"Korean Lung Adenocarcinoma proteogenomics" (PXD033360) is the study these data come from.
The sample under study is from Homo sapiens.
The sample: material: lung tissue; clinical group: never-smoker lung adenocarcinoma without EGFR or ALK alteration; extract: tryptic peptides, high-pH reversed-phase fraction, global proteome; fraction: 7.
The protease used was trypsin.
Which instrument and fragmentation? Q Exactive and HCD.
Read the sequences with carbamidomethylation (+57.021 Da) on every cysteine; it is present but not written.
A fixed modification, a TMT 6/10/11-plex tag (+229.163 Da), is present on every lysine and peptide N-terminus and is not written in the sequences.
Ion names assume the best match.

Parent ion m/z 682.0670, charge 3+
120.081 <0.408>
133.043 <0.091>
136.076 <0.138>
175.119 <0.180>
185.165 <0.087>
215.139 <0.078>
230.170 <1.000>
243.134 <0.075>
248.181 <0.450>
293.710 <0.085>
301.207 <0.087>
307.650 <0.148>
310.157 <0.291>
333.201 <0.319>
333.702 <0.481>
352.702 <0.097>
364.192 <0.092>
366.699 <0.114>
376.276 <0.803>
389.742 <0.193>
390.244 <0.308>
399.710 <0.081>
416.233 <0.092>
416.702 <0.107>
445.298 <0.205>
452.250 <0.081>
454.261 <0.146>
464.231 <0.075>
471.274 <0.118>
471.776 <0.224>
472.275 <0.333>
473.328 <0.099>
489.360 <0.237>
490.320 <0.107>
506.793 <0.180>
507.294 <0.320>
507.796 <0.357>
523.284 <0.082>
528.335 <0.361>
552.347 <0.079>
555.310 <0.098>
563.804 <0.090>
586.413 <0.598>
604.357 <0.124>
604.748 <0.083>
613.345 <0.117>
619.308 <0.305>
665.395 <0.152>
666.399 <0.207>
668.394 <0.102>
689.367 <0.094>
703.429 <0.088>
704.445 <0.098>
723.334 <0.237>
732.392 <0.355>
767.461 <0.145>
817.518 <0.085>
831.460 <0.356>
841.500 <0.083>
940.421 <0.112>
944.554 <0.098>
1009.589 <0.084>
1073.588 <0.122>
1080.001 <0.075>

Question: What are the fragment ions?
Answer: whole tag 230.170; y1 376.276; y3 586.413; b5 831.460; b4 732.392; b2 472.275; b3 619.308; y2 489.360; b2-H2O 454.261; b5-CH4SO 767.461; b7 1073.588; b4-CH4SO 668.394; b6 944.554; b3-CH4SO 555.310; y11-H2O(2+) 704.445; y3(2+) 293.710; b7-CH4SO 1009.589; y6-NH3 841.500

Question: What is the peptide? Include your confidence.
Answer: NQM[Oxidation]IVIELGTNPLK
Reliability: high, 99%

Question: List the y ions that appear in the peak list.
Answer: y1, y2 and y3.

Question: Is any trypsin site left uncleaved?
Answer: None present.

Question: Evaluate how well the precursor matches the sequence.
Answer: The theoretical value, m/z 682.0674, yields a relative error of -0.6 ppm.

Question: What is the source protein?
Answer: Decorin (DCN, P07585), residues 174 to 187.